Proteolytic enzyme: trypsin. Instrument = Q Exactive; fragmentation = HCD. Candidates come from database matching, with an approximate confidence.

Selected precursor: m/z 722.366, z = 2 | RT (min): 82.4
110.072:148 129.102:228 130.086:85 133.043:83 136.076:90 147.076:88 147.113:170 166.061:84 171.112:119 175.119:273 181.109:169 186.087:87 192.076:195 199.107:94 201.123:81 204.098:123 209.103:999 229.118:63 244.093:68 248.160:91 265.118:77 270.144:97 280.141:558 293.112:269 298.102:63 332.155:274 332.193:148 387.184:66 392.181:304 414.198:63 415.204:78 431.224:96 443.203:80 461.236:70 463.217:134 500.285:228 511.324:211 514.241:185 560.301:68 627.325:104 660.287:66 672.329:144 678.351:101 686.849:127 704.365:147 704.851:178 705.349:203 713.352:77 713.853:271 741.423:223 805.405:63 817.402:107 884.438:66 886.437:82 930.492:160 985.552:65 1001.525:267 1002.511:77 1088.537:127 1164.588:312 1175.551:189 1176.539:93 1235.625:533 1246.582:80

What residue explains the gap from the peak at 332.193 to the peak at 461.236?
The gap amounts to 129.043; the matching residue is glutamate (E) at residue mass 129.043.

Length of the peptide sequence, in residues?
It contains 13 residues.

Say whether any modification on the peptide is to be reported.
Nope.

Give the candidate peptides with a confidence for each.
AHAYALEQVEGQK [99%]

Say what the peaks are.
110.072 immonium H; 129.102 y1-H2O; 130.086 y1-NH3; 136.076 immonium Y; 147.113 y1; 181.109 a2; 186.087 internal-GQ; 201.123 internal-VE-CO; 209.103 b2; 229.118 internal-VE; 280.141 b3; 332.193 y3; 414.198 internal-QVEG; 415.204 a4; 443.203 b4; 461.236 y4; 514.241 b5; 560.301 y5; 627.325 b6; 686.849 y12(2+); 713.853 p-NH3(2+); 817.402 y7; 930.492 y8; 1001.525 y9; 1164.588 y10; 1235.625 y11

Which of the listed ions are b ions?
b2, b3, b4, b5 and b6.

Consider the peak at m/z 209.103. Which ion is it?
mz=209.103; ion=b2; description=the first 2 residues (AH), charge 1+

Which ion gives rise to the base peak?
m/z 209.103 = b2; the first 2 residues (AH), charge 1+.